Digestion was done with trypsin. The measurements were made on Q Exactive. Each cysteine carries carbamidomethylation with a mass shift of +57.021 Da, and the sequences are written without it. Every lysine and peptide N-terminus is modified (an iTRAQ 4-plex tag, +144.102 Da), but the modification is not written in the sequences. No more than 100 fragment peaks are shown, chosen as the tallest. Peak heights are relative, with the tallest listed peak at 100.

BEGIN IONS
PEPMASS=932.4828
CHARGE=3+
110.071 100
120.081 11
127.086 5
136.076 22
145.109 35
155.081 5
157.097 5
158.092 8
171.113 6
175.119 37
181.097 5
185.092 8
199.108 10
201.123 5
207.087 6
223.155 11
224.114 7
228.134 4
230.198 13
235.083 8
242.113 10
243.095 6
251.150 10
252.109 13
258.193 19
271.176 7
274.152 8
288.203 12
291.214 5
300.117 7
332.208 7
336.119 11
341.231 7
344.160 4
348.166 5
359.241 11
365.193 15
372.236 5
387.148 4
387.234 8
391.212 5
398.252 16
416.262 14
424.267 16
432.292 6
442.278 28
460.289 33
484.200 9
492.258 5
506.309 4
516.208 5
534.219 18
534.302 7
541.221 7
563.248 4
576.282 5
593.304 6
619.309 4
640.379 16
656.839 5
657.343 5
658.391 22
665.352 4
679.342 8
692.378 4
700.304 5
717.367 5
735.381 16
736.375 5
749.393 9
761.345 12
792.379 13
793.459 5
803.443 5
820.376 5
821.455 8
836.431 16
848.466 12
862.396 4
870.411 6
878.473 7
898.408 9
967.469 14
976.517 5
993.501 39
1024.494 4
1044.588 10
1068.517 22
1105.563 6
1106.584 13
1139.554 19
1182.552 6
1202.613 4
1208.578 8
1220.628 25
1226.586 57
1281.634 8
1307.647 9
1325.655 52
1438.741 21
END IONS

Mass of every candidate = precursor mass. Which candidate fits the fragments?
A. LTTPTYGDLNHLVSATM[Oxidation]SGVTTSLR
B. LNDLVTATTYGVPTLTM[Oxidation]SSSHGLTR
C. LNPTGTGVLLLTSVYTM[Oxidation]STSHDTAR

A (LTTPTYGDLNHLVSATM[Oxidation]SGVTTSLR). b and y ions with a match: 17 for A, 3 for B and 3 for C.

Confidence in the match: 99%
Labelled peaks:
y1 175.12
y2 288.20
y10 1068.52
y11 1139.55
y12 1226.59
y13 1325.66
y14 1438.74
b1 258.19
b2 359.24
b3 460.29
b5 658.39
b6 821.46
b7 878.47
b8 993.50
b9 1106.58
b10 1220.63
b11^2+ 679.34
y1-NH3 158.09
y2-NH3 271.18
y12-H2O 1208.58
y13-H2O 1307.65
y16-H2O^2+ 836.43
b2-H2O 341.23
b3-H2O 442.28
b5-H2O 640.38
b6-H2O 803.44
b10-H2O 1202.61
a1 230.20
a3 432.29
a6 793.46
int(GV) 157.10
int(TP-CO) 171.11
int(TP-H2O) 181.10
int(TP) 199.11
int(VT) 201.12
int(HL-CO) 223.16
int(NH-CO) 224.11
int(LN) 228.13
int(HL) 251.15
int(NH) 252.11
int(YGD) 336.12
int(LNH) 365.19
int(PTYGD) 534.22
immonium H 110.07
immonium Y 136.08
tag ion 145.11